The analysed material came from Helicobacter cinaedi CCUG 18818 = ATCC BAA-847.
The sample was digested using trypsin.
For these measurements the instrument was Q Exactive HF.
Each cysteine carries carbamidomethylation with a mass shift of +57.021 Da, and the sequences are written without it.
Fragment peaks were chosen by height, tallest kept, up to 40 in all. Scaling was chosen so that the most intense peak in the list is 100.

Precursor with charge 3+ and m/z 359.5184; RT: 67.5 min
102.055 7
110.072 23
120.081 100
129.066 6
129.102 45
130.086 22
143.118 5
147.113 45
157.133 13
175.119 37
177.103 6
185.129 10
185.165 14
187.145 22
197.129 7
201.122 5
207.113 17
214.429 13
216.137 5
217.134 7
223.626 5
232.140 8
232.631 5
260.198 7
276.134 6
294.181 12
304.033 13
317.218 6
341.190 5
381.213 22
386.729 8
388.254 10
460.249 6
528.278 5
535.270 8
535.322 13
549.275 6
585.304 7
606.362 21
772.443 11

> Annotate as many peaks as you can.
ion	m/z
y(1)	147.113
y(2)	294.181
y(3)	381.213
y(4)	528.278
y(5)	585.304
b(2)	216.137
b(5)	549.275
y(1)-H2O	129.102
y(1)-NH3	130.086
immonium E	102.055
immonium F	120.081

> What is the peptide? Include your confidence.
SKEFGFSFK (confident, 99%)

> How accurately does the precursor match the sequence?
The mass error is -0.4 ppm, as the calculated m/z is 359.5186.

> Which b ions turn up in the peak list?
b2 and b5.

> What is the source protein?
Uncharacterized protein (HCBAA847_0634, A0AAI8MMB0), residues 290 to 298 (other genes whose proteins hold it: 1).

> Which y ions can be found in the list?
y1, y2, y3, y4 and y5.